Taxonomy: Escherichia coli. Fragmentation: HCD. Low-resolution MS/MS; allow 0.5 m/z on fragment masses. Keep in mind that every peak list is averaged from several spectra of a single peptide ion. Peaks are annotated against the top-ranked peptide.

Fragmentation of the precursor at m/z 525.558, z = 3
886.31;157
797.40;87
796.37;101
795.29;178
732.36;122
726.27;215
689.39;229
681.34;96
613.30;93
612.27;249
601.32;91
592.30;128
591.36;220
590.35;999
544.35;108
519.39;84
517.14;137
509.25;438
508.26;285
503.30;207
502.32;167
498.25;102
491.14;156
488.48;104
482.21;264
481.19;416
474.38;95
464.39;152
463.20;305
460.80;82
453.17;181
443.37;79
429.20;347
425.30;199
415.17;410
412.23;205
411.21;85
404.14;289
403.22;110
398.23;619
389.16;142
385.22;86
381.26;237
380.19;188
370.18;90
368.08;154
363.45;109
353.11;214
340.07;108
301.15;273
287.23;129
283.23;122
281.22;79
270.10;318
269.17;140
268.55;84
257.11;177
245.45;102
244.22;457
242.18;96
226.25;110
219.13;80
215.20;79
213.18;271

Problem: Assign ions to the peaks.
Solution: {"y5": 590.35, "y2": 244.22, "b4": 481.19, "b4-H2O": 463.20, "y3": 404.14, "b5": 612.27, "y6": 689.39, "y5 iso1": 591.36, "b6": 726.27, "y4": 503.30, "y7++": 425.30, "a4": 453.17, "b7": 886.31, "b3": 368.08, "b5 iso1": 613.30, "b2": 281.22}

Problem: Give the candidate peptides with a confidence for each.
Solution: C(+39.99)HSIMNC(+57.02)VSVC(+57.02)PK
Chance of being right: 0.99

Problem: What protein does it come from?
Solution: Succinate dehydrogenase iron-sulfur subunit (sdhB, P07014), residues 206 to 218.

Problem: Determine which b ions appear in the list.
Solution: b2, b3, b4, b5, b6 and b7.